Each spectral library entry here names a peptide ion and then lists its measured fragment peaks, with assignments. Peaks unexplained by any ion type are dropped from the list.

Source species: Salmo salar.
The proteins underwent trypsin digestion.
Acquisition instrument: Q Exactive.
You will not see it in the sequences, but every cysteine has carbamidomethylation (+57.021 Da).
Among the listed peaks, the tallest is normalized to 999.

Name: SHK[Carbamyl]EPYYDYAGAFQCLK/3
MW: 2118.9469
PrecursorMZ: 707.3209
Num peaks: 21
225.10 260 b2
276.13 262 internal-GAF
396.20 211 b3
420.23 478 y3
436.16 115 internal-FQC
442.16 108 internal-YYD
508.21 185 b4-NH3
525.24 590 b4
531.26 183 y4-NH3
539.21 214 internal-PYYD
548.29 271 y4
622.29 88 b5
695.35 417 y5
766.39 222 y6
785.35 311 b6
823.41 999 y7
894.45 457 y8
948.42 85 b7
1063.44 354 b8
1172.54 105 y10
1226.51 25 b9
Assignment confidence: high, 85%

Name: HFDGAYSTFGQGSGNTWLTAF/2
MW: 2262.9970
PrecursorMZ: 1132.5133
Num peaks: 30
159.09 999 imm. W
166.09 307 y1
173.09 297 internal-TA
237.12 228 y2
257.14 213 a2
285.13 480 b2
288.13 180 internal-TW
382.15 318 b3-H2O
400.16 221 b3
500.22 185 a5
528.22 536 b5
691.28 649 b6
760.31 144 b7-H2O
778.31 269 b7
805.34 168 b16-H2O++
814.34 209 b16++
861.35 199 b8-H2O
879.36 309 b8
898.38 247 b17-H2O++
998.44 78 a9
1008.42 178 b9-H2O
1026.43 448 b9
1065.44 71 b10-H2O
1083.45 241 b10
1211.52 447 b11
1268.53 151 b12
1355.56 170 b13
1526.63 203 b15
1609.66 209 b16-H2O
1627.68 157 b16
Assignment confidence: high, 90%

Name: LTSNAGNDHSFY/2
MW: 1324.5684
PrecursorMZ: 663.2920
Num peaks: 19
187.14 999 a2
197.13 500 b2-H2O
215.14 634 b2
284.16 135 b3-H2O
322.12 86 internal-DHS-H2O
340.12 129 internal-DHS
358.13 82 internal-AGND
424.16 226 internal-GNDH
535.23 222 y4-H2O
553.24 343 y4
668.27 131 y5
821.32 246 y7-H2O
839.33 490 y7
892.36 100 y8-H2O
910.37 344 y8
1093.42 91 y10-H2O
1094.42 126 y10-NH3
1111.44 432 y10
1212.49 107 y11
Assignment confidence: very high, 99%